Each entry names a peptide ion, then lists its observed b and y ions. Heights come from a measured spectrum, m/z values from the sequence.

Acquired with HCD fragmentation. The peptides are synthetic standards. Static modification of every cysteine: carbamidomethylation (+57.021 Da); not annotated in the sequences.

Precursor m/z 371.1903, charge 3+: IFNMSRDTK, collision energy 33
    851.4040, 50 (y(7))
    737.3610, 67 (y(6))
    606.3206, 63 (y(5))
    519.2885, 7 (y(4))
    499.7398, 8 (y(8)^2+)
    426.2056, 13 (y(7)^2+)
    369.1842, 8 (y(6)^2+)
    363.1874, 4 (y(3))
    303.6639, 3 (y(5)^2+)
    261.1598, 5 (b(2))
    248.1605, 100 (y(2))
    147.1128, 48 (y(1))

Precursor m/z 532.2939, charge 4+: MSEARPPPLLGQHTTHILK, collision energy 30
    1034.5741, 5 (y(9))
    849.4941, 10 (y(7))
    776.4539, 5 (y(14)^2+)
    727.9276, 4 (y(13)^2+)
    712.4352, 8 (y(6))
    679.4012, 5 (y(12)^2+)
    665.7094, 100 (y(18)^3+)
    636.6987, 25 (y(17)^3+)
    630.8748, 3 (y(11)^2+)
    611.3875, 2 (y(5))
    593.6844, 11 (y(16)^3+)
    575.2606, 3 (b(5))
    574.3328, 6 (y(10)^2+)
    517.7907, 6 (y(9)^2+)
    433.7131, 2 (b(8)^2+)
    425.2507, 8 (y(7)^2+)
    385.1867, 4 (b(7)^2+)
    373.2809, 2 (y(3))
    336.6603, 6 (b(6)^2+)
    260.1969, 12 (y(2))
    219.0798, 6 (b(2))
    147.1128, 12 (y(1))

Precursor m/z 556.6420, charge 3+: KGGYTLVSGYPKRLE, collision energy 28
    1048.5786, 7 (y(9))
    1026.5255, 7 (b(10))
    949.5101, 32 (y(8))
    863.4622, 31 (b(9))
    862.4781, 15 (y(7))
    806.4407, 4 (b(8))
    805.4567, 7 (y(6))
    770.4119, 100 (y(14)^2+)
    741.9012, 16 (y(13)^2+)
    719.4086, 13 (b(7))
    713.3904, 3 (y(12)^2+)
    642.3933, 76 (y(5))
    631.8588, 10 (y(11)^2+)
    620.3402, 31 (b(6))
    581.3350, 7 (y(10)^2+)
    545.3406, 4 (y(4))
    524.7929, 10 (y(9)^2+)
    507.2562, 7 (b(5))
    475.2587, 24 (y(8)^2+)
    431.7427, 7 (y(7)^2+)
    417.2456, 3 (y(3))
    406.2085, 1 (b(4))
    403.7240, 4 (b(8)^2+)
    403.2320, 6 (y(6)^2+)
    360.2080, 4 (b(7)^2+)
    321.7003, 46 (y(5)^2+)
    186.1237, 3 (b(2))
    148.0604, 4 (y(1))
    136.0744, 35 (imm Y)

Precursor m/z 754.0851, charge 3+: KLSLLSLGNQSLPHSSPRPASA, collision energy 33
    1505.7455, 2 (y(15))
    1334.6812, 3 (y(13))
    1254.7416, 3 (b(12))
    1206.6226, 9 (y(12))
    1141.6576, 4 (b(11))
    1119.5906, 7 (y(11))
    1066.5765, 2 (y(21)^2+)
    1054.6255, 2 (b(10))
    1010.0345, 9 (y(20)^2+)
    1006.5065, 100 (y(10))
    966.5185, 2 (y(19)^2+)
    926.5670, 3 (b(9))
    909.9765, 9 (y(18)^2+)
    909.4537, 13 (y(9))
    853.4344, 19 (y(17)^2+)
    812.5240, 3 (b(8))
    809.9185, 10 (y(16)^2+)
    772.3948, 36 (y(8))
    755.5026, 6 (b(7))
    753.3764, 15 (y(15)^2+)
    724.8657, 2 (y(14)^2+)
    685.3628, 17 (y(7))
    642.4185, 4 (b(6))
    603.8149, 2 (y(12)^2+)
    598.3307, 16 (y(6))
    571.3324, 5 (b(11)^2+)
    560.2989, 3 (y(11)^2+)
    555.3865, 10 (b(5))
    527.8164, 4 (b(10)^2+)
    503.7569, 32 (y(10)^2+)
    463.7871, 1 (b(9)^2+)
    455.2305, 14 (y(9)^2+)
    442.3024, 6 (b(4))
    345.1768, 4 (y(4))
    329.2183, 4 (b(3))
    242.1863, 9 (b(2))
    177.0870, 6 (y(2))

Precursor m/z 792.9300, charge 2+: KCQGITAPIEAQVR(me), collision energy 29
    1456.7577, 12 (y(13))
    1396.7253, 2 (b(13))
    1296.7271, 28 (y(12))
    1168.6685, 32 (y(11))
    1111.6470, 11 (y(10))
    1098.5612, 2 (b(10))
    998.5629, 100 (y(9))
    969.5186, 2 (b(9))
    897.5153, 37 (y(8))
    826.4781, 82 (y(7))
    759.3818, 23 (b(7))
    728.8824, 14 (y(13)^2+)
    688.3447, 10 (b(6))
    616.3413, 2 (y(5))
    587.2970, 22 (b(5))
    487.2987, 9 (y(4))
    417.1915, 7 (b(3))
    289.1329, 14 (b(2))
    189.1346, 8 (y(1))

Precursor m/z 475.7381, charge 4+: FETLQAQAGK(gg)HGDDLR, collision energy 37
    1210.5923, 2 (y(10))
    1082.5337, 8 (y(9))
    1011.4966, 9 (y(8))
    954.4752, 3 (y(7))
    712.3373, 44 (y(6))
    641.3184, 7 (y(11)^2+)
    619.3086, 5 (b(5))
    605.7998, 3 (y(10)^2+)
    575.2784, 36 (y(5))
    541.7705, 17 (y(9)^2+)
    518.2569, 4 (y(4))
    508.2622, 7 (y(13)^3+)
    506.2520, 9 (y(8)^2+)
    491.2500, 5 (b(4))
    477.7412, 9 (y(7)^2+)
    403.2299, 10 (y(3))
    378.1660, 23 (b(3))
    356.6723, 9 (y(6)^2+)
    288.2030, 100 (y(2))
    277.1183, 27 (b(2))
    175.1190, 16 (y(1))

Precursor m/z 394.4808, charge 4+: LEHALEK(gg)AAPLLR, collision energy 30
    935.4945, 2 (b(7))
    693.3566, 13 (b(6))
    640.4141, 8 (y(6))
    569.3770, 9 (y(5))
    564.3140, 11 (b(5))
    539.2880, 2 (b(9)^2+)
    503.7694, 3 (b(8)^2+)
    498.3398, 100 (y(4))
    468.2509, 7 (b(7)^2+)
    451.2299, 19 (b(4))
    401.2871, 29 (y(3))
    380.1928, 13 (b(3))
    347.1819, 5 (b(6)^2+)
    336.1821, 1 (b(8)^3+)
    288.2030, 31 (y(2))
    249.6736, 29 (y(4)^2+)
    243.1339, 4 (b(2))
    175.1190, 18 (y(1))

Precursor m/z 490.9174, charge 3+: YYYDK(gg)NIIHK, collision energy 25
    981.5476, 3 (y(7))
    866.5207, 2 (y(6))
    654.3408, 47 (y(9)^2+)
    624.3828, 4 (y(5))
    572.8091, 100 (y(8)^2+)
    510.3398, 3 (y(4))
    433.7640, 8 (y(6)^2+)
    397.2558, 8 (y(3))
    327.1339, 13 (b(2))
    284.1717, 9 (y(2))
    147.1128, 5 (y(1))

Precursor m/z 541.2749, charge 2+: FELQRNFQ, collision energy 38
    935.4734, 14 (b(7))
    934.4741, 28 (y(7))
    805.4315, 100 (y(6))
    788.4050, 29 (b(6))
    692.3475, 36 (y(5))
    674.3621, 8 (b(5))
    564.2889, 22 (y(4))
    294.1448, 8 (y(2))
    277.1183, 45 (b(2))
    147.0764, 22 (y(1))

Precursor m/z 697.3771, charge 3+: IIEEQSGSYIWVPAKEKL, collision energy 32
    1477.8049, 4 (y(13))
    1390.7729, 3 (y(12))
    1333.7515, 2 (y(11))
    1246.7194, 2 (y(10))
    1120.5521, 3 (b(10))
    1083.6561, 5 (y(9))
    1007.4680, 4 (b(9))
    989.0200, 1 (y(17)^2+)
    970.5720, 21 (y(8))
    932.4780, 6 (y(16)^2+)
    867.9567, 3 (y(15)^2+)
    844.4047, 3 (b(8))
    803.4354, 2 (y(14)^2+)
    784.4927, 18 (y(7))
    739.4061, 3 (y(13)^2+)
    700.3512, 1 (b(6))
    695.8901, 2 (y(12)^2+)
    685.4243, 100 (y(6))
    613.3192, 2 (b(5))
    588.3715, 4 (y(5))
    542.3317, 1 (y(9)^2+)
    517.3344, 8 (y(4))
    485.7896, 1 (y(8)^2+)
    485.2606, 3 (b(4))
    389.2395, 4 (y(3))
    356.2180, 6 (b(3))
    343.2158, 11 (y(6)^2+)
    260.1969, 6 (y(2))
    227.1754, 24 (b(2))

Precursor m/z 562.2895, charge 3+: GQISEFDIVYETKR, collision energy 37
    1386.6899, 5 (y(11))
    1299.6580, 4 (y(10))
    1170.6154, 16 (y(9))
    1023.5469, 26 (y(8))
    908.5200, 24 (y(7))
    795.4359, 62 (y(6))
    696.3675, 77 (y(5))
    693.8486, 3 (y(11)^2+)
    650.3326, 2 (y(10)^2+)
    585.8113, 7 (y(9)^2+)
    533.3042, 23 (y(4))
    512.2771, 4 (y(8)^2+)
    454.7636, 4 (y(7)^2+)
    404.2616, 20 (y(3))
    398.2216, 5 (y(6)^2+)
    348.6874, 5 (y(5)^2+)
    303.2139, 5 (y(2))
    299.1714, 4 (b(3))
    186.0873, 100 (b(2))
    175.1190, 28 (y(1))

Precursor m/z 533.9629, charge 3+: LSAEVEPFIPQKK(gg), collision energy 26
    1100.6099, 2 (y(8))
    986.5193, 4 (b(9))
    971.5673, 13 (y(7))
    873.4352, 36 (b(8))
    743.8986, 6 (y(12)^2+)
    727.4461, 5 (y(5))
    726.3668, 9 (b(7))
    700.3826, 7 (y(11)^2+)
    664.8641, 1 (y(10)^2+)
    629.3141, 11 (b(6))
    614.3621, 100 (y(4))
    600.3428, 2 (y(9)^2+)
    550.8086, 2 (y(8)^2+)
    517.3093, 2 (y(3))
    500.2715, 4 (b(5))
    486.2873, 13 (y(7)^2+)
    401.2031, 3 (b(4))
    389.2507, 2 (y(2))
    364.2267, 3 (y(5)^2+)
    307.6847, 36 (y(4)^2+)
    201.1234, 6 (b(2))

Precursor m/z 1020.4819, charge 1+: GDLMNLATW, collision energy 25
    848.4335, 3 (y(7))
    816.3920, 76 (b(8))
    735.3494, 4 (y(6))
    715.3444, 94 (b(7))
    644.3073, 100 (b(6))
    604.3090, 21 (y(5))
    531.2231, 31 (b(5))
    490.2660, 10 (y(4))
    417.1802, 11 (b(4))
    377.1819, 7 (y(3))
    306.1448, 21 (y(2))
    286.1397, 19 (b(3))
    205.0972, 4 (y(1))